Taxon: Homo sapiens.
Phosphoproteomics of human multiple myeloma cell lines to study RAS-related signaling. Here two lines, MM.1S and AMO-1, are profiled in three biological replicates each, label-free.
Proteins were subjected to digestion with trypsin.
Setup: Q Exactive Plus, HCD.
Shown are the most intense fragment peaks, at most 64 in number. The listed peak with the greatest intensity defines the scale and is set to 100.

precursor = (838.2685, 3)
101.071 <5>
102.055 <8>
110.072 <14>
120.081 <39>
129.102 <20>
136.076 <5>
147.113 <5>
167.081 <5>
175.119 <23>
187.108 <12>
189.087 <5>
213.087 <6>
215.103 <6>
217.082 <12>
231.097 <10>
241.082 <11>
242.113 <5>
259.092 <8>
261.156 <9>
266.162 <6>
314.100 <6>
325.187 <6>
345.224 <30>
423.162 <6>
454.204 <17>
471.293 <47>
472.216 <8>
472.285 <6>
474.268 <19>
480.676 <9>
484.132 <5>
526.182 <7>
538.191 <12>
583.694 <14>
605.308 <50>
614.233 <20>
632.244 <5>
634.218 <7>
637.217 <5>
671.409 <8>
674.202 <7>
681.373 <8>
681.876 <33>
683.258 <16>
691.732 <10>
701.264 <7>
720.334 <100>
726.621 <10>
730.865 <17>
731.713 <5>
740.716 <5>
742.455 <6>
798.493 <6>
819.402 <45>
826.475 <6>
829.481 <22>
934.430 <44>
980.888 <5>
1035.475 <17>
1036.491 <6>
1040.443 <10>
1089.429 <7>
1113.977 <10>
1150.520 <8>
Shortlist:
#1 EEGRC[Carbamidomethyl]S[Phospho]S[Phospho]S[Phospho]DDDTDVDMEGLR, probability 95%
Mods: carbamidomethylation on C5, phosphorylation on S6, phosphorylation on S7 and phosphorylation on S8 | Formula: C85H140N27O51P3S2 | Error: -0.4 ppm | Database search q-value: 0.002 | Protein: Pre-B-cell leukemia transcription factor-interacting protein 1 (PBXIP1, Q96AQ6) | Neutral mass: 2511.784 Da
Interpreted peaks: 175.119 y1 +R | 345.224 y3 +GL | 474.268 y4 +E | 605.308 y5 +M | 720.334 y6 +D | 819.402 y7 +V | 934.430 y8 +D | 1035.475 y9 +T | 259.092 b2 +EE | 472.216 b4 +GR | 632.244 b5 +C[Carbamidomethyl] | 241.082 b2-H2O | 454.204 b4-H2O | 614.233 b5-H2O | 701.264 b6-H3PO4 | 102.055 a1 | 231.097 a2 | 187.108 internal DV-CO | 189.087 internal DT-CO | 215.103 internal DV | 217.082 internal DT